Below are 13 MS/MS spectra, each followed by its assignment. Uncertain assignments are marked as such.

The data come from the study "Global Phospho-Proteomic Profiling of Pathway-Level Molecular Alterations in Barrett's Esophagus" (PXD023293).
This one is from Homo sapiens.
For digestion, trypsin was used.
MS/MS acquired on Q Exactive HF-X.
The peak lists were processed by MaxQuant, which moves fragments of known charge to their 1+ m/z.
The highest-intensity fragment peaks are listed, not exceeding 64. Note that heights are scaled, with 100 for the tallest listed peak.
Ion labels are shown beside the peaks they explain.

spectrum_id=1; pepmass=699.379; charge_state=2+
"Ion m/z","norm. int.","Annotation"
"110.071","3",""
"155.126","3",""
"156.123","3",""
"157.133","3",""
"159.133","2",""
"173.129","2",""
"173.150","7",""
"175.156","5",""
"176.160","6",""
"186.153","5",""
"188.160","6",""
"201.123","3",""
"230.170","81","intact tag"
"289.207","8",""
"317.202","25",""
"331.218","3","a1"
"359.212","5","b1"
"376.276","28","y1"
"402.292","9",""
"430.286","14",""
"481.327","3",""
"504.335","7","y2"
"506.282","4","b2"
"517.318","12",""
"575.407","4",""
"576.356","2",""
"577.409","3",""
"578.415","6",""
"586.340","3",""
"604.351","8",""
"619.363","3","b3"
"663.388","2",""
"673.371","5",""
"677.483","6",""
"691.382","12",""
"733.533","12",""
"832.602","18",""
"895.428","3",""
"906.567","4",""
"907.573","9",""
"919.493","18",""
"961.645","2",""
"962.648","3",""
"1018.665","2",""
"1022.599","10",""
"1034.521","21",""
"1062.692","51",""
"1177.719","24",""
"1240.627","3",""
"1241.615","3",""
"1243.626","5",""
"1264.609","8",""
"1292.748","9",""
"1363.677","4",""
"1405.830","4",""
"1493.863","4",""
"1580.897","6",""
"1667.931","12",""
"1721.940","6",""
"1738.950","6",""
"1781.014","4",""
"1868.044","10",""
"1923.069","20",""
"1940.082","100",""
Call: [TMT6plex]-EFLC[Carbamidomethyl]DQK[TMT6plex]
Confidence: strong, 90%
Could also be: none in contention
Calculated mass: 1396.7426 Da

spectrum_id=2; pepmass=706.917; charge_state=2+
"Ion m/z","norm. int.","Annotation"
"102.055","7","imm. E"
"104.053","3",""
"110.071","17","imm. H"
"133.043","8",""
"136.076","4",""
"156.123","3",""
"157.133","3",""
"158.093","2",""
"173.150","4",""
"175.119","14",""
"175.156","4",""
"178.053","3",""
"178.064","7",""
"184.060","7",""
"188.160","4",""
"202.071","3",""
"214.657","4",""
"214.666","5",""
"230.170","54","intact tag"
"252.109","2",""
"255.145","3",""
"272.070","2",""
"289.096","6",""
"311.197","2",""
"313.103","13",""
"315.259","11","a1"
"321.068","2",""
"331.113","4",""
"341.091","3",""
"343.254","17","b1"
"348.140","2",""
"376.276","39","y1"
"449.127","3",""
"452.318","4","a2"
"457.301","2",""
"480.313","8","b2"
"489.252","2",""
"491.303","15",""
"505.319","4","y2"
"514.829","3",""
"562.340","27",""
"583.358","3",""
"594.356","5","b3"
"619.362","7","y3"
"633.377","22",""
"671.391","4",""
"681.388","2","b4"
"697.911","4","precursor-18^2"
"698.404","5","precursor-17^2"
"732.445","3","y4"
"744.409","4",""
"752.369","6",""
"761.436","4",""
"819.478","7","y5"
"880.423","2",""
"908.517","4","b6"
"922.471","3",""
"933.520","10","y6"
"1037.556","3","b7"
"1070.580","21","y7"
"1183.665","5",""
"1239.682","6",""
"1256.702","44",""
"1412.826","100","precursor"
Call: [TMT6plex]-LHNSLNEK[TMT6plex]
Confidence: very strong, 99%
Could also be: none in contention
Calculated mass: 1411.8189 Da

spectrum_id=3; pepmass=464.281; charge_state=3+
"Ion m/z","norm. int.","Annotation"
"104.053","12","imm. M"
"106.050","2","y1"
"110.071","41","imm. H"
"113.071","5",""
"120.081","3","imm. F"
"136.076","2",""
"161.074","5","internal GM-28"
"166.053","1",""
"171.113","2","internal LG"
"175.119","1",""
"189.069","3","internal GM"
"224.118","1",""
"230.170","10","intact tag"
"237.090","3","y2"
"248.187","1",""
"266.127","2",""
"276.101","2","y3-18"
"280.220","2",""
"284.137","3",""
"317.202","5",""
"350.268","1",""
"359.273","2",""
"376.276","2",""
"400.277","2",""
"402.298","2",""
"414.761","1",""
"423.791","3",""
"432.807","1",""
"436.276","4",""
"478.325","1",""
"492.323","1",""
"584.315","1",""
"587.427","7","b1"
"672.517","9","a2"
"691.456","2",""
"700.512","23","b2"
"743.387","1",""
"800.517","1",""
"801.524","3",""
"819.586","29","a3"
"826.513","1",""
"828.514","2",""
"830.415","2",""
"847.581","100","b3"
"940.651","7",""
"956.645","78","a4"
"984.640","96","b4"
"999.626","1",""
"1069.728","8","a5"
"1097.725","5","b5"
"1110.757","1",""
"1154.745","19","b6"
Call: [TMT6plex]-K[TMT6plex]LFHLGMS
Confidence: very strong, 99%
Could also be: none in contention
Calculated mass: 1389.8208 Da

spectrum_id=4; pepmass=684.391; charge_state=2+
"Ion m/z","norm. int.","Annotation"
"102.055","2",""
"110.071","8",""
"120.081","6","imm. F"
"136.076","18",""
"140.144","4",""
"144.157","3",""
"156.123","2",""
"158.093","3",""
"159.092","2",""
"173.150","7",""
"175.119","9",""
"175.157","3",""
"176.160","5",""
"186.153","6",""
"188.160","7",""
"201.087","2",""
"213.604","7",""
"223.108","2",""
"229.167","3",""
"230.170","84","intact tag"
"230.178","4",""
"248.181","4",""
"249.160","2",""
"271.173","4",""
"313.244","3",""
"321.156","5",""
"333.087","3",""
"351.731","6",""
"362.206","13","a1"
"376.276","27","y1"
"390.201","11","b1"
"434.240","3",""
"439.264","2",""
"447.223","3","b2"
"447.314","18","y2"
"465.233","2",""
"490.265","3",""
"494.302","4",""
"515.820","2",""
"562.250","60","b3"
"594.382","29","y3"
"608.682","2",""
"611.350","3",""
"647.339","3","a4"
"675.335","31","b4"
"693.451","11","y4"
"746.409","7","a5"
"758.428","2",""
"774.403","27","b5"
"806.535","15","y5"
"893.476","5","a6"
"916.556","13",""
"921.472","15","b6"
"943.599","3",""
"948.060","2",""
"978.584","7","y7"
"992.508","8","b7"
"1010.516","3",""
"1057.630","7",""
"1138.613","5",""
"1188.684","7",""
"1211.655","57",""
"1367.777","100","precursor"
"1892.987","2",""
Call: [TMT6plex]-C[Carbamidomethyl]GDLVFAK[TMT6plex]
Confidence: very strong, 99%
Could also be: none in contention
Calculated mass: 1366.7685 Da

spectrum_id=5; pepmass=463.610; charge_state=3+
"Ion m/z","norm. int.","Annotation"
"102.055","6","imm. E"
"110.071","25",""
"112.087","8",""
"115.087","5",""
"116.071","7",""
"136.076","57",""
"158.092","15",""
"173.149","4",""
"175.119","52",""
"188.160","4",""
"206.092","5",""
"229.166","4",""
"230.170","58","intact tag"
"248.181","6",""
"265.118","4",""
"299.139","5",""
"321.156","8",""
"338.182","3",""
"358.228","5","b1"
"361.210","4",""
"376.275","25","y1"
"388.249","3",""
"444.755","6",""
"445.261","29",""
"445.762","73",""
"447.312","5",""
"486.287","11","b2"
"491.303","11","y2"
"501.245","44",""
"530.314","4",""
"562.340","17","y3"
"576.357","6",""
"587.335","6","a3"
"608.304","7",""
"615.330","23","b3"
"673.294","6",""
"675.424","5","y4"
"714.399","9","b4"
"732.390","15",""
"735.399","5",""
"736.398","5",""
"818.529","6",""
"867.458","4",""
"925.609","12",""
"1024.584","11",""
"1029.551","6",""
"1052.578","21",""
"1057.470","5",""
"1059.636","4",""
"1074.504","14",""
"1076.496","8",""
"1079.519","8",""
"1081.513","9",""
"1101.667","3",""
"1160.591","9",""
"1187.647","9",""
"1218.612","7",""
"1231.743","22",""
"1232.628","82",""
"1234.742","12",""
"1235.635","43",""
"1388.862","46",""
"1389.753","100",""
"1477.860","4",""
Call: [TMT6plex]-QQEVIADK[TMT6plex]
Confidence: strong, 90%
Could also be: none in contention
Calculated mass: 1387.8077 Da

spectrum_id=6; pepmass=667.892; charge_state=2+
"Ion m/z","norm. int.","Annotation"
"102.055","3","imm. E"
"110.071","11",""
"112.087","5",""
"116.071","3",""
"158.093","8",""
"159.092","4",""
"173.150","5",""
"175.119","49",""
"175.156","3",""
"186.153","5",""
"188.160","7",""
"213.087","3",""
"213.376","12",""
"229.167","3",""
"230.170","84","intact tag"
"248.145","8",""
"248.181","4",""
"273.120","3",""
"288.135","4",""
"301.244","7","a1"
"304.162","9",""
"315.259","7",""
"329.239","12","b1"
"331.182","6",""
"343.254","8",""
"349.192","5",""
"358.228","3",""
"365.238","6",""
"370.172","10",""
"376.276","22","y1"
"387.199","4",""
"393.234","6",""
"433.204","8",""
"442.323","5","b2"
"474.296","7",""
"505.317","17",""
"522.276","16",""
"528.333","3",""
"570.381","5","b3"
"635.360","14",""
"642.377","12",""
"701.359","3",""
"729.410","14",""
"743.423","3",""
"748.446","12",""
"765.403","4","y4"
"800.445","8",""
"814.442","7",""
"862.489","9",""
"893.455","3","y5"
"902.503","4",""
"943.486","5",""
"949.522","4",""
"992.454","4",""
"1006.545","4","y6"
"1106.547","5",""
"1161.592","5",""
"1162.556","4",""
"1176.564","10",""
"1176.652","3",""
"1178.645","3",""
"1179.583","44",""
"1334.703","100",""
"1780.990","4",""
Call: [TMT6plex]-VLQEEMK[TMT6plex]
Confidence: strong, 85%
Could also be: none in contention
Calculated mass: 1333.7681 Da

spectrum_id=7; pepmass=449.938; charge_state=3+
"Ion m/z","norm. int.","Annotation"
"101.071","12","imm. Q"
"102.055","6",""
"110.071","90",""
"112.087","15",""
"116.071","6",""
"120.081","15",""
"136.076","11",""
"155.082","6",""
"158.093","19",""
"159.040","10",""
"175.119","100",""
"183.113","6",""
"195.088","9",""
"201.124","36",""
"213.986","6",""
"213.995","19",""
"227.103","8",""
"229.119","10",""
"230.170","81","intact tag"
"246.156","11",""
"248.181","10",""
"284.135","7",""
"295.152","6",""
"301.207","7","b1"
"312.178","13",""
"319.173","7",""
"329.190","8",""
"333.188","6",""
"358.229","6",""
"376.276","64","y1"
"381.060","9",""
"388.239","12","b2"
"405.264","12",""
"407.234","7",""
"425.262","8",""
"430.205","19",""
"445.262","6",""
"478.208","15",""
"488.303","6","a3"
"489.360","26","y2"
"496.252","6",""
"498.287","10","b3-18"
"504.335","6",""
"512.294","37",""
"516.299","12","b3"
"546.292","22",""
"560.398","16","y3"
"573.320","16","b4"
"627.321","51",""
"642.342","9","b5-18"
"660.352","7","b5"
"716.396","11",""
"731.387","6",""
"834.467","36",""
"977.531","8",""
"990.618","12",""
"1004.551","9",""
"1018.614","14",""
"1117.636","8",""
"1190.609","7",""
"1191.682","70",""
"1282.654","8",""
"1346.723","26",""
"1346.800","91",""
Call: [TMT6plex]-ASQGSQALK[TMT6plex]
Confidence: strong, 90%
Could also be: none in contention
Calculated mass: 1346.7924 Da

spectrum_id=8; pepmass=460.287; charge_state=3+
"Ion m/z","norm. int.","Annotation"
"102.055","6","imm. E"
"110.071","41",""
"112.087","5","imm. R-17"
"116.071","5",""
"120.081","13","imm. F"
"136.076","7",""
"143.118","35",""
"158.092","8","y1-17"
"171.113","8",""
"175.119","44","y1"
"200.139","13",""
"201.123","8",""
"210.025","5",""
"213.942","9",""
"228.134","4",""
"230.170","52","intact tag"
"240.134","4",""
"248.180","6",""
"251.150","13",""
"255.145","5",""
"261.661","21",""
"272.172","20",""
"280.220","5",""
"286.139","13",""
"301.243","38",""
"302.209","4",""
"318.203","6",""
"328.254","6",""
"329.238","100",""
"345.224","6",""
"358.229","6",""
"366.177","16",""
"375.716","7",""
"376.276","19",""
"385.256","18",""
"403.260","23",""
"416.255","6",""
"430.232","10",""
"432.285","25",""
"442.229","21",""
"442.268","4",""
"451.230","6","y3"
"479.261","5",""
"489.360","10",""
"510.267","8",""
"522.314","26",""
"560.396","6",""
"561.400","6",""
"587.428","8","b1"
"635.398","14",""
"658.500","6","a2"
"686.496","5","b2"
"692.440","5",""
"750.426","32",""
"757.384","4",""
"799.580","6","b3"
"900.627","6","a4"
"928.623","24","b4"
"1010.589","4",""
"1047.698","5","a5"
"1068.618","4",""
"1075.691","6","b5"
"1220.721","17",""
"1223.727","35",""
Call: [TMT6plex]-K[TMT6plex]VLEFER
Confidence: strong, 90%
Could also be: none in contention
Calculated mass: 1377.8386 Da

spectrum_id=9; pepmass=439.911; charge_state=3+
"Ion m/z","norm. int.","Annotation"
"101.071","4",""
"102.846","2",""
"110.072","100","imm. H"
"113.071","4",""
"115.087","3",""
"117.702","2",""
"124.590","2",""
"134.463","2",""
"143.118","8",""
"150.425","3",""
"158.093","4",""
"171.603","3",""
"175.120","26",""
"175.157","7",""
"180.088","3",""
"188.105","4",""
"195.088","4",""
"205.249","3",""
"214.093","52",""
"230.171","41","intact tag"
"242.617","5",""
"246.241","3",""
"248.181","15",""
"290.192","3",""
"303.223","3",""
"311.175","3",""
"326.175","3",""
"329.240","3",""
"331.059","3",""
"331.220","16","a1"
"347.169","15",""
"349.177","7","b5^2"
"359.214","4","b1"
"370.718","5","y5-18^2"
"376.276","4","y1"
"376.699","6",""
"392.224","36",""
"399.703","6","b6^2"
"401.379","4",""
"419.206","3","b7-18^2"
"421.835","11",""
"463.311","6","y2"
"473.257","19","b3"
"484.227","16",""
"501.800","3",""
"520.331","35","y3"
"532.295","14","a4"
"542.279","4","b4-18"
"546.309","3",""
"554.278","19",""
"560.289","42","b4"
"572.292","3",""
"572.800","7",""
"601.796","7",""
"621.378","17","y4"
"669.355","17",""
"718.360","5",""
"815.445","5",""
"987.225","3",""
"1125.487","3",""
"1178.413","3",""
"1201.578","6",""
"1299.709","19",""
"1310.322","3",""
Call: [TMT6plex]-EGGSHTGSK[TMT6plex]
Confidence: very strong, 99%
Could also be: none in contention
Calculated mass: 1316.7090 Da

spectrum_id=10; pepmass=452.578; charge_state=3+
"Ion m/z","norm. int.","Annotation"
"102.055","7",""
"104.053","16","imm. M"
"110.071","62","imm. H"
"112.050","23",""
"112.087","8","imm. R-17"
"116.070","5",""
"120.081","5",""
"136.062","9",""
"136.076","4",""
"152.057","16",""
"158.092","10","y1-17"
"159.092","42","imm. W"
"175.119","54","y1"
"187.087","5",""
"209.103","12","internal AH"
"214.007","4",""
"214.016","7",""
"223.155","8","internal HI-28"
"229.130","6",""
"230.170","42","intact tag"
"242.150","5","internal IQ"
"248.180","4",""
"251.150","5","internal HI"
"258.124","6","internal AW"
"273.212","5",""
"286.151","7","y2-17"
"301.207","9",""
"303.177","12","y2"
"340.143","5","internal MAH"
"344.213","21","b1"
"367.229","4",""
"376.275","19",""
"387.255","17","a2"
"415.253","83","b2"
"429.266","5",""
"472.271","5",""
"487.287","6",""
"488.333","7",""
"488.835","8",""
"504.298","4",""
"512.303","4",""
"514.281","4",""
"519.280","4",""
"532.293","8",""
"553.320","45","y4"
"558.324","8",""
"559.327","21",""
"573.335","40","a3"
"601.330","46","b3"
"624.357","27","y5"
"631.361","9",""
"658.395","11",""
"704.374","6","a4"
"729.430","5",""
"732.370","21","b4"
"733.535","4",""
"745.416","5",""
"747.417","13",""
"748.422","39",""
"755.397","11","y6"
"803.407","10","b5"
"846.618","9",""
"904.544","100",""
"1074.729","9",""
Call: [TMT6plex]-NAWMAHIQR
Confidence: very strong, 99%
Could also be: none in contention
Calculated mass: 1354.7131 Da

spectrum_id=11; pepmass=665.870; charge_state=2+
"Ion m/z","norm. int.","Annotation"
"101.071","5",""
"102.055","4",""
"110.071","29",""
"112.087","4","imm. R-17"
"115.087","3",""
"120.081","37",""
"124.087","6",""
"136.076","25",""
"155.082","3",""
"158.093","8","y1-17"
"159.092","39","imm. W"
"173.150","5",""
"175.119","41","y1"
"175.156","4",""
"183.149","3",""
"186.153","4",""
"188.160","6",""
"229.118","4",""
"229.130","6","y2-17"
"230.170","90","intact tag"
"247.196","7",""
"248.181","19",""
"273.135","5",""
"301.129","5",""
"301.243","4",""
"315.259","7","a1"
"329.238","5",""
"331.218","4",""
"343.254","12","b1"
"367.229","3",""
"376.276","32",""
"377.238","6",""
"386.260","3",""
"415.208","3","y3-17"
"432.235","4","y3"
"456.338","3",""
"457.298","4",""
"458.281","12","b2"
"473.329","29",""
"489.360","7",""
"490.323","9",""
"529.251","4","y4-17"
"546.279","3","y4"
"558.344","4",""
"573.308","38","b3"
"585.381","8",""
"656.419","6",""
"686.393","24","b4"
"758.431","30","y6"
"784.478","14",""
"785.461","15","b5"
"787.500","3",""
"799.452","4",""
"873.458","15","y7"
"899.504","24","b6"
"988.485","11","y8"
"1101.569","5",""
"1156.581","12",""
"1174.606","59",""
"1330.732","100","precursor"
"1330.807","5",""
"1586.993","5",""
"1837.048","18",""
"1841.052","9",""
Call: [TMT6plex]-LDDLVNWAR
Confidence: very strong, 99%
Could also be: none in contention
Calculated mass: 1329.7244 Da

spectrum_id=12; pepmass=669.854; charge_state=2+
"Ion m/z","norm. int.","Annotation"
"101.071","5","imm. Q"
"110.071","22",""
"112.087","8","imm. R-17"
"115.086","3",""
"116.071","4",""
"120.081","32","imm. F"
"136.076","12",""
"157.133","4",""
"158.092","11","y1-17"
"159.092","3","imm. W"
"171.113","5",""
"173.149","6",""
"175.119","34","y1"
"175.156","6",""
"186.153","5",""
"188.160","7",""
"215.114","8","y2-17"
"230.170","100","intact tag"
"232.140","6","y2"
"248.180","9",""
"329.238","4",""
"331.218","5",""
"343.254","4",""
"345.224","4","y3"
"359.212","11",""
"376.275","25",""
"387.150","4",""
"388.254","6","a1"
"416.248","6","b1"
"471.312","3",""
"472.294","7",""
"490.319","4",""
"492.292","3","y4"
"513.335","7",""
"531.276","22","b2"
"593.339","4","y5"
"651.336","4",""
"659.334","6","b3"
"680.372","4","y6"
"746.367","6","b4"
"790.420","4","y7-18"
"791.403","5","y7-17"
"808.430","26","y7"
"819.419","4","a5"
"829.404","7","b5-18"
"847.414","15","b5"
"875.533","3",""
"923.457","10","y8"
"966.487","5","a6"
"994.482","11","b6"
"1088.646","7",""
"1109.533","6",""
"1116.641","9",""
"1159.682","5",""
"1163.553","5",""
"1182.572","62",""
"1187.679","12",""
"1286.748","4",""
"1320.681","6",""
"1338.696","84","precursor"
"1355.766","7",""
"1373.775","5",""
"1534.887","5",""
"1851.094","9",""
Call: [TMT6plex]-WDQSTFIGR
Confidence: weak, 60%
Could also be: [TMT6plex]-WDQSTFLGR, weak, 40%
Mass alone cannot separate the I and L versions.

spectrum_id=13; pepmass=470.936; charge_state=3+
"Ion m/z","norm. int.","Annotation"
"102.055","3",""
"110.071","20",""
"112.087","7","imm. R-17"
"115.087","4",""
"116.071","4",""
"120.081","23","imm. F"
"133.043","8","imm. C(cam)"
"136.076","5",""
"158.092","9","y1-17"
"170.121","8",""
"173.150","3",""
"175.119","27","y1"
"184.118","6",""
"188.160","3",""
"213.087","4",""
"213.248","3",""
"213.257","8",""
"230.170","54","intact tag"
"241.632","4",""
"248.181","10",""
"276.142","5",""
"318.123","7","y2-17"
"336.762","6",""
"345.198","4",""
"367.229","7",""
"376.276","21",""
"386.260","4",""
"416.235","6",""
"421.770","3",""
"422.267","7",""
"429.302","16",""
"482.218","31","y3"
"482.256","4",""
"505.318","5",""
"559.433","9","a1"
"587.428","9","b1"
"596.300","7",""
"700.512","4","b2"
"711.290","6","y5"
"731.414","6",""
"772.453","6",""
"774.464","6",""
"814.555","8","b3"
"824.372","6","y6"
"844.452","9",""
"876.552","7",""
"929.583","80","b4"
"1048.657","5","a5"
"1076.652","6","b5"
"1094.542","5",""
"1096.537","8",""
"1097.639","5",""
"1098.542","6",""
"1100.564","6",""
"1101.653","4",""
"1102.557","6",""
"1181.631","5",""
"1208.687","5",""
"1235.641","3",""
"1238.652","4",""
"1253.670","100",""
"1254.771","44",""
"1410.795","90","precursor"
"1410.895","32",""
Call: [TMT6plex]-K[TMT6plex]INDFC[Carbamidomethyl]R
Confidence: very strong, 99%
Could also be: none in contention
Calculated mass: 1409.7855 Da